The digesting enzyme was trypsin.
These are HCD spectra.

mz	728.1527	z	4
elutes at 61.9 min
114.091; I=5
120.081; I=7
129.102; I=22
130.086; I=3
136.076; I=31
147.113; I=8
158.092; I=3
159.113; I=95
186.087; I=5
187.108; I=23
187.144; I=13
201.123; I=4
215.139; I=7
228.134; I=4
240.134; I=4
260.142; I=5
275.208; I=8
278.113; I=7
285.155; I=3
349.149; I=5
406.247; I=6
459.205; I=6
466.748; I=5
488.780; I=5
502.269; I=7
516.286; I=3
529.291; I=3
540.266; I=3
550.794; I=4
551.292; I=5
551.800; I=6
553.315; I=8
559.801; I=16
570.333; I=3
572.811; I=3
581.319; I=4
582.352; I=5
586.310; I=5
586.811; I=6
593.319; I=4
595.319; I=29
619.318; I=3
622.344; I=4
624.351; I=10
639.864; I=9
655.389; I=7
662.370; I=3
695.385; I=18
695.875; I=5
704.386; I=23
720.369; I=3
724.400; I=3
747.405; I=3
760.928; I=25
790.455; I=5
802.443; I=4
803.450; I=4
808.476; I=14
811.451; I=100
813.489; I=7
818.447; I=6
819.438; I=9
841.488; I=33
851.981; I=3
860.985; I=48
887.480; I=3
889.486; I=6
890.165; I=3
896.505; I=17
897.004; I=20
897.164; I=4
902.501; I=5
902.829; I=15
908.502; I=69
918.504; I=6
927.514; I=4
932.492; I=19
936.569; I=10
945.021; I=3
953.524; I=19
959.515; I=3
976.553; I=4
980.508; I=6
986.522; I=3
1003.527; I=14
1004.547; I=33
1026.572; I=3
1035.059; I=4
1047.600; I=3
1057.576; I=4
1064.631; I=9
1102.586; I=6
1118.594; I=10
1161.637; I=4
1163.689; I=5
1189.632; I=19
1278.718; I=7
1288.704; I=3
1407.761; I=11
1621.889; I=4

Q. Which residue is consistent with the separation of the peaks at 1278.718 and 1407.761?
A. Delta = 129.043; match: glutamate (E) (residue mass 129.043).

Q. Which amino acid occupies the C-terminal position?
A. Lysine, i.e. K.

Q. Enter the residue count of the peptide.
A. 27 residues long.

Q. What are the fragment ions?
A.
  147.113 y1
  275.208 y2
  406.247 y3
  553.315 y4
  624.351 y5
  695.385 y6
  808.476 y7
  936.569 y8
  1064.631 y9
  1163.689 y10
  582.352 y10²⁺
  1278.718 y11
  639.864 y11²⁺
  1407.761 y12
  704.386 y12²⁺
  760.928 y13²⁺
  1621.889 y14
  811.451 y14²⁺
  860.985 y15²⁺
  896.505 y16²⁺
  953.524 y17²⁺
  1035.059 y18²⁺
  889.486 y24³⁺
  908.502 y25³⁺
  187.108 b2
  570.333 b6
  841.488 b9
  1004.547 b10
  1118.594 b11
  559.801 b11²⁺
  1189.632 b12
  595.319 b12²⁺
  1288.704 b13
  129.102 y1-H2O
  130.086 y1-NH3
  1047.600 y9-NH3
  695.875 y12-NH3²⁺
  802.443 y14-H2O²⁺
  851.981 y15-H2O²⁺
  945.021 y17-NH3²⁺
  1161.637 y21-H2O²⁺
  550.794 b11-H2O²⁺
  551.292 b11-NH3²⁺
  586.310 b12-H2O²⁺
  586.811 b12-NH3²⁺
  159.113 a2
  813.489 a9
  976.553 a10
  158.092 int(NA-CO)
  186.087 int(NA)
  187.144 int(TI-CO)
  201.123 int(SL)
  215.139 int(TI)
  228.134 int(VQ)
  260.142 int(MK)
  278.113 int(YN)
  285.155 int(NAV)
  349.149 int(YNA)
  459.205 int(TIED)
  120.081 F immonium
  136.076 Y immonium
  897.004 y16²⁺ 13C

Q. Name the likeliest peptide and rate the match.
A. SVGGIRASLYNAVTIEDVQKLAAFMKK
Match confidence: 0.99

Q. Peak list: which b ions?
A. b2, b6, b9, b10, b11, b12 and b13.

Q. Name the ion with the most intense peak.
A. m/z 811.451, ion y14²⁺, the last 14 residues (TIEDVQKLAAFMKK), charge 2+.